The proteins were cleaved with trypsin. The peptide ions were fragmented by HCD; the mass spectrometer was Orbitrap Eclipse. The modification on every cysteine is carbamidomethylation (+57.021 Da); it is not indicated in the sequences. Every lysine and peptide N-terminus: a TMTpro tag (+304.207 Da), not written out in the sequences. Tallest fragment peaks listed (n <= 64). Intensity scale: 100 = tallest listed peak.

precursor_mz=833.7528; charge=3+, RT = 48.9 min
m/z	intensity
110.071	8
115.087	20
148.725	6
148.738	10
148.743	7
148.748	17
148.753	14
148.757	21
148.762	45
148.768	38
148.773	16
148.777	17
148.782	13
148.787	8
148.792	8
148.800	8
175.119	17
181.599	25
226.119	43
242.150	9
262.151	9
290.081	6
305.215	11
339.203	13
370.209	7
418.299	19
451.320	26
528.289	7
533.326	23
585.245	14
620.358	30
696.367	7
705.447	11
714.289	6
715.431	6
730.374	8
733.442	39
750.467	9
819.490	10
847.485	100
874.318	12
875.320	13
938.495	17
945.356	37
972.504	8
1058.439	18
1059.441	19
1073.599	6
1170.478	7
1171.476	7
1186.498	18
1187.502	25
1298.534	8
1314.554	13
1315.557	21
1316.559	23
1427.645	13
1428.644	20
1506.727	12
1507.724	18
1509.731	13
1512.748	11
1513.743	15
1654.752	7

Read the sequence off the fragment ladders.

Taking the precursor at m/z 833.7528 with its charge of 3+, we get a neutral mass of 2498.237 Da.

The y-ion series, read from the C-terminus, with a start of 19.018 (water plus a proton):
y1 175.119: +156.101 = R
y2 262.151: +87.032 = S
y4 585.245: +323.094 = a mass that would fit C(+57.02) + Y
y5 714.289: +129.044 = E
y6 874.318: +160.029 = C(+57.02)
y7 945.356: +71.038 = A
y8 1058.439: +113.083 = L/I
y9 1186.498: +128.059 = Q
y10 1314.554: +128.056 = Q
y11 1427.645: +113.091 = L/I
Last y ion to whole peptide (MH+): 1071.60 = a gap of unknown composition

Beginning at a proton (1.007), read the b ions from the N-terminus:
b1 418.299: +417.292 = L/I with the terminal +304.21
b2 533.326: +115.027 = D
b3 620.358: +87.032 = S
b4 733.442: +113.084 = L/I
b5 847.485: +114.043 = N

From b 847.485, y 1427.645 and the neutral mass: 225.12 = a mass that would fit P + Q

Putting the steps together: LDSLN<225.12>LQQLACE<323.094>SR. This is not a full sequence. L = Leu or Ile.

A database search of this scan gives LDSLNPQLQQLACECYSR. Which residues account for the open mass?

The gap of 225.12 is PQ, calculated 225.111.
The gap of 323.094 is C(cam)Y, calculated 323.094.
Total: 2498.222 Da calculated, 2498.237 Da from the precursor.

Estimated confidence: firm, 99%
Marked peaks: 847.485 b5+, 733.442 b4+, 945.356 y7+, 620.358 b3+, 1187.502 y9+ 13C, 533.326 b2+, 1316.559 y10+ 13C2, 1315.557 y10+ 13C, 1428.644 y11+ 13C, 418.299 b1+, 1059.441 y8+ 13C, 1058.439 y8+, 1186.498 y9+, 175.119 y1+, 585.245 y4+, 1427.645 y11+, 339.203 internal PQL, 875.320 y6+ 13C, 1314.554 y10+, 874.318 y6+, 305.215 whole tag, 705.447 a4+, 819.490 a5+, 262.151 y2+, 370.209 internal QLQ, 715.431 b4-H2O+, 714.289 y5+